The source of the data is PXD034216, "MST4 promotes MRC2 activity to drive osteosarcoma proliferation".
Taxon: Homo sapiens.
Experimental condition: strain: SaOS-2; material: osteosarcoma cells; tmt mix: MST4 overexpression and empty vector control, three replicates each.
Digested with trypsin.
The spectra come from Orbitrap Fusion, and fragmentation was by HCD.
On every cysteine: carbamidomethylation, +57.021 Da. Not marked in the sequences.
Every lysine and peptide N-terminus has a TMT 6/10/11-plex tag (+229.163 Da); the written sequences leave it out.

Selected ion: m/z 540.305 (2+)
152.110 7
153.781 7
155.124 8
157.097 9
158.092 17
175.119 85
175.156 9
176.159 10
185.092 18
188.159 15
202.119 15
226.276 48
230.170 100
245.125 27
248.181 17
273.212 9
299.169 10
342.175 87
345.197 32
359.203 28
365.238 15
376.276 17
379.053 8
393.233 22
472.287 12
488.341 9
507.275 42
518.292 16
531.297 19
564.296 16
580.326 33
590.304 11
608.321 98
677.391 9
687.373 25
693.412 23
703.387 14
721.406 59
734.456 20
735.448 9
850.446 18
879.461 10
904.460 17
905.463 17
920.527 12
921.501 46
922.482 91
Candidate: YNTLPSR, 90%
Modifications: only the fixed ones | Calculated monoisotopic mass: 1078.5974 Da | Protein match: Formin-like protein 2 (FMNL2, Q96PY5) | Residues: 200-206 | Species: Homo sapiens | Observed mass: 1078.595 Da
Peaks accounted for: 175.119 y1 +R, 359.203 y3 +PS, 472.287 y4 +L, 687.373 y6 +NT, 393.233 b1 +Y, 507.275 b2 +N, 608.321 b3 +T, 721.406 b4 +L, 158.092 y1-NH3, 245.125 y2-NH3, 342.175 y3-NH3, 365.238 a1, 580.326 a3, 693.412 a4, 531.297 precursor-H2O++, 157.097 int PS-CO, 185.092 int PS, 230.170 tag ion